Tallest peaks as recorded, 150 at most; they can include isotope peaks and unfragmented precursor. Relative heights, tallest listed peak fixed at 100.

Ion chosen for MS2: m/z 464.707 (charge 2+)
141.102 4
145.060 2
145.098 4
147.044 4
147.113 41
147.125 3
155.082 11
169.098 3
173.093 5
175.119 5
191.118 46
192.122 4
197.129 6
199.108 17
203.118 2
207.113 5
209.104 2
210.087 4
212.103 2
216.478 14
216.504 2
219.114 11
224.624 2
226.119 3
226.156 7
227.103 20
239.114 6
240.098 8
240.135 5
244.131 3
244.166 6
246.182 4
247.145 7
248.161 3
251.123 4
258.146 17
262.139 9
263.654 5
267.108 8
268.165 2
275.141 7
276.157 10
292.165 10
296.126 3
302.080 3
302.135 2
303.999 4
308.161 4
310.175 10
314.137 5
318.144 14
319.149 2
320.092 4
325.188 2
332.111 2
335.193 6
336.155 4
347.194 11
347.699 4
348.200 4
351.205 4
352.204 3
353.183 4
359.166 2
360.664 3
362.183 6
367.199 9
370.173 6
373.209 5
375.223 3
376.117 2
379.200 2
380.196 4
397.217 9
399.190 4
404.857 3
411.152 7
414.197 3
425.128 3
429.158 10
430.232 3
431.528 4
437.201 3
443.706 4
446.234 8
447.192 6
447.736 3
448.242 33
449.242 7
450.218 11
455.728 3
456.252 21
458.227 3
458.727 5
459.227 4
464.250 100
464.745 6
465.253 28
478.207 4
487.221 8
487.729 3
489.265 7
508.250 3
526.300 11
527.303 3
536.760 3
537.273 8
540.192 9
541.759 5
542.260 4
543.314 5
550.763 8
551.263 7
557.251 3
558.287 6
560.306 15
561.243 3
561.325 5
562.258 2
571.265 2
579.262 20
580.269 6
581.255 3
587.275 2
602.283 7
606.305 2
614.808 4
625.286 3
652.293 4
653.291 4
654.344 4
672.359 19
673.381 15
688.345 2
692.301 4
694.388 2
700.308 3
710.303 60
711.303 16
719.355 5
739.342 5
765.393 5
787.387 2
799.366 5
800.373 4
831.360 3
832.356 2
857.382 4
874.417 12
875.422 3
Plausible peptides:
1. AFMEDSTK | 0.99
Monoisotopic mass: 927.4008 Da; Share of listed intensity explained: 20%; Cleavages seen: 6 of 7; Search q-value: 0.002; From protein: Olfactomedin like 1 (OLFML1, F1N583); Location: 194-201; Observed mass: 927.399 Da; Residues the ladder does not order: A1-F2
Annotated peaks: 710.30: y6; 191.12: a2; 147.11: y1; 579.26: y5; 711.30: y6 13C; 219.11: b2; 450.22: y4; 580.27: y5 13C; 335.19: y3; 192.12: a2 13C; 248.16: y2; 376.12: internal-MED; 332.11: internal-EDS

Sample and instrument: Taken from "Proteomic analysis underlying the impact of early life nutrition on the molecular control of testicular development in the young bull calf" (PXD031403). The sample under study is from Bos taurus. Conditions of this sample: material: testes parenchyma. Protease: trypsin. Acquisition details: instrument Q Exactive, fragmentation HCD.